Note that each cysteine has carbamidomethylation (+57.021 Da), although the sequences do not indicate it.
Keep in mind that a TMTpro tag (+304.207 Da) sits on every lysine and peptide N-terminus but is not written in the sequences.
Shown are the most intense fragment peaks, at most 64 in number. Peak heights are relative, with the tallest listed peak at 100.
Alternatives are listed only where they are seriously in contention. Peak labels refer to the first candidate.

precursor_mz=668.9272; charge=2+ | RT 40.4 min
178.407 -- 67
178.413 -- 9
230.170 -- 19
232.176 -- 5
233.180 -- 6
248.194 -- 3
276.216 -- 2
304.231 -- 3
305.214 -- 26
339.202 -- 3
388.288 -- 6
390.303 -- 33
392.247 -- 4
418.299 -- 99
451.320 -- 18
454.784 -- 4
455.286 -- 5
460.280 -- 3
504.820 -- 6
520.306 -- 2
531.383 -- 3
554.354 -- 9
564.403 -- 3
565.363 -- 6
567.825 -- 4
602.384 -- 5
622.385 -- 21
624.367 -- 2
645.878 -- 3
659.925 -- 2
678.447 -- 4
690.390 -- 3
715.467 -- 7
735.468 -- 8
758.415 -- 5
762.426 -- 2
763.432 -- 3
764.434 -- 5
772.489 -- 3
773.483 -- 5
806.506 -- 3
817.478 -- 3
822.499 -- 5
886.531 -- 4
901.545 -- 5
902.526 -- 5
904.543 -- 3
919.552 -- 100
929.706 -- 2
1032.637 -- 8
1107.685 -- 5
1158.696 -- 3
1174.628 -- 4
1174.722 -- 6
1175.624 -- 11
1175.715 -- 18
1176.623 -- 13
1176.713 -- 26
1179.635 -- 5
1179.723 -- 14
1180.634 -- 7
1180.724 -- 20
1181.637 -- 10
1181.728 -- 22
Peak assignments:
451.320  y1
565.363  y2
622.385  y3
735.468  y4
822.499  y5
919.552  y6
460.280  y6^2
418.299  b1
602.384  b3
715.467  b4
772.489  b5
886.531  b6
901.545  y6-H2O
902.526  y6-NH3
390.303  a1
659.925  p-H2O^2
305.214  tag ion
Sequence: LPSLGNK [0.99]
Mods: only the fixed ones; Chemical formula: C48[13C]14H107N11[15N]4O16; Calculated monoisotopic mass: 1335.8371 Da; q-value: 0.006; Protein: Cystine/glutamate transporter (SLC7A11, Q9UPY5); Protein positions: 24-30; Species: Homo sapiens

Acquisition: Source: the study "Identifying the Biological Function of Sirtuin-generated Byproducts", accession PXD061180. The sample analysed here came from Homo sapiens. The protease here was trypsin. Recorded with HCD fragmentation (instrument: Orbitrap Fusion Lumos).